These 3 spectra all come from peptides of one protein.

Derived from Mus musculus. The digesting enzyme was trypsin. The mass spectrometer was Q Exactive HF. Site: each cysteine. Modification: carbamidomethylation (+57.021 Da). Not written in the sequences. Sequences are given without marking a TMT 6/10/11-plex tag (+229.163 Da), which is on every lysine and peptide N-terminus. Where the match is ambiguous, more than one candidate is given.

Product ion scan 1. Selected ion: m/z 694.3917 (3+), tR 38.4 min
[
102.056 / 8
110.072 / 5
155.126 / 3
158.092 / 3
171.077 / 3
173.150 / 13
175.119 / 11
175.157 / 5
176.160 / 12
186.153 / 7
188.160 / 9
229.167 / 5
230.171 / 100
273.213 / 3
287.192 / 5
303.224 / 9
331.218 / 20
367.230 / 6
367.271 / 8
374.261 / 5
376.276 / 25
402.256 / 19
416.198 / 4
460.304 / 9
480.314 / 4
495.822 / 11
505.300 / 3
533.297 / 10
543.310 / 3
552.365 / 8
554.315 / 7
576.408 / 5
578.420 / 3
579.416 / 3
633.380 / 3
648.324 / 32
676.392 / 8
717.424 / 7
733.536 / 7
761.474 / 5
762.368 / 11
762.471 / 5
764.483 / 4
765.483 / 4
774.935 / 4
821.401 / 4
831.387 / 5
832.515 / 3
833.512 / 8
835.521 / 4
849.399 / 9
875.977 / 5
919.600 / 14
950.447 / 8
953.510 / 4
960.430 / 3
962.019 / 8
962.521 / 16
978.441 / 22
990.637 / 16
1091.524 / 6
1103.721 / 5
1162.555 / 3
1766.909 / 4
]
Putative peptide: TAMDNSEIAGEKK (confidence 99%)
Peak labels: 376.276 (y1), 733.536 (y2), 367.271 (y2^2), 919.600 (y4), 460.304 (y4^2), 990.637 (y5), 495.822 (y5^2), 1103.721 (y6), 552.365 (y6^2), 717.424 (y9^2), 774.935 (y10^2), 875.977 (y12^2), 331.218 (b1), 402.256 (b2), 533.297 (b3), 648.324 (b4), 762.368 (b5), 849.399 (b6), 978.441 (b7), 1091.524 (b8), 1162.555 (b9), 831.387 (b6-18), 960.430 (b7-18), 303.224 (a1), 374.261 (a2), 505.300 (a3), 821.401 (a6), 950.447 (a7), 102.056 (imm E), 230.171 (whole tag)

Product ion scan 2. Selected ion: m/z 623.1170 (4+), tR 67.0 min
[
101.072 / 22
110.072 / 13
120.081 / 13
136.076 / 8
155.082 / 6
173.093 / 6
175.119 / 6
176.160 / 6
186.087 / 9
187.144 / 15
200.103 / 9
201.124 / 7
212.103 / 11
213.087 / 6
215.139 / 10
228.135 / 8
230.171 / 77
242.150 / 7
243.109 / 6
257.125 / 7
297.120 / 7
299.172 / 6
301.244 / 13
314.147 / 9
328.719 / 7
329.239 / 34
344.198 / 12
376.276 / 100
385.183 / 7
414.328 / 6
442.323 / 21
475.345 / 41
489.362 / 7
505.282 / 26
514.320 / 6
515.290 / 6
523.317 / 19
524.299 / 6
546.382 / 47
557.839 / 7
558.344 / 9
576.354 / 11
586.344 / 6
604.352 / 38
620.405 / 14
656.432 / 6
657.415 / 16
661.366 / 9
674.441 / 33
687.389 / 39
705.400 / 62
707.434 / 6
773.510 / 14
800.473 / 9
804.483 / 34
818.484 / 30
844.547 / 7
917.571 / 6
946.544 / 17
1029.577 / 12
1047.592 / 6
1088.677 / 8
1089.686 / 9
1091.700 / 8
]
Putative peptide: TSSVTLQTITAQNAAVQAVK (confidence 99%)
Peak labels: 376.276 (y1), 475.345 (y2), 546.382 (y3), 674.441 (y4), 773.510 (y5), 844.547 (y6), 505.282 (b3), 604.352 (b4), 705.400 (b5), 818.484 (b6), 946.544 (b7), 1047.592 (b8), 656.432 (y4-18), 657.415 (y4-17), 586.344 (b4-18), 687.389 (b5-18), 800.473 (b6-18), 1029.577 (b8-18), 576.354 (a4), 155.082 (internal TA-18), 173.093 (internal TA), 186.087 (internal NA), 187.144 (internal TL-28), 200.103 (internal AQ), 201.124 (internal VT), 215.139 (internal TL), 228.135 (internal VQ), 242.150 (internal LQ), 243.109 (internal QN), 257.125 (internal NAA), 299.172 (internal AVQ), 314.147 (internal AQN), 385.183 (internal AQNA), 101.072 (imm Q), 230.171 (whole tag)

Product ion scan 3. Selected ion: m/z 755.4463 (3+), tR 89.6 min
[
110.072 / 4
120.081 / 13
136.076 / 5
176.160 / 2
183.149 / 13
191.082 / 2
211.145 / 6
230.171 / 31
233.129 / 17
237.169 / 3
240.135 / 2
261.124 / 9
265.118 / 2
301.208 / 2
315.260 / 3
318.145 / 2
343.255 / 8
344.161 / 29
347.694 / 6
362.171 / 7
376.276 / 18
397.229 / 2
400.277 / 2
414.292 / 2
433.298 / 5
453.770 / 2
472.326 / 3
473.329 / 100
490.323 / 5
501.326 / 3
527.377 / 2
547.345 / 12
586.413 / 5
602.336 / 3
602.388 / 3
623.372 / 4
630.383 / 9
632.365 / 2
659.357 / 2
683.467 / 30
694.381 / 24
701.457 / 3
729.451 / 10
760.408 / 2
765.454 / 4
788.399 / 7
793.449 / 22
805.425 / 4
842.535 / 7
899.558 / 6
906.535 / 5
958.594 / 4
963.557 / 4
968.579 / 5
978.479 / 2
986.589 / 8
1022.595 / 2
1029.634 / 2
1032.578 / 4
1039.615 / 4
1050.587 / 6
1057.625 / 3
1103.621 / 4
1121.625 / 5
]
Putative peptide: LFGM[+15.9949]VLGSAPYTVPLPK (confidence 99%)
Peak labels: 376.276 (y1), 473.329 (y2), 237.169 (y2^2), 586.413 (y3), 683.467 (y4), 343.255 (b1), 490.323 (b2), 547.345 (b3), 694.381 (b4), 793.449 (b5), 906.535 (b6), 963.557 (b7), 1050.587 (b8), 1121.625 (b9), 630.383 (b4-64), 729.451 (b5-64), 842.535 (b6-64), 899.558 (b7-64), 986.589 (b8-64), 1032.578 (b8-18), 1057.625 (b9-64), 1103.621 (b9-18), 315.260 (a1), 765.454 (a5), 1022.595 (a8), 183.149 (internal PL-28), 211.145 (internal PL), 233.129 (internal PY-28), 261.124 (internal PY), 265.118 (internal YT), 344.161 (internal PYT-18), 362.171 (internal PYT), 120.081 (imm F), 136.076 (imm Y), 230.171 (whole tag)

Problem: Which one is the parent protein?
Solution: MICOS complex subunit Mic60 (Immt, Q8CAQ8).

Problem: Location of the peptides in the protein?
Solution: LFGMVLGSAPYTVPLPK (85-101), TSSVTLQTITAQNAAVQAVK (230-249), TAMDNSEIAGEKK (257-269).

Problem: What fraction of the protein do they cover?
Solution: 50 of 757 residues covered (7%).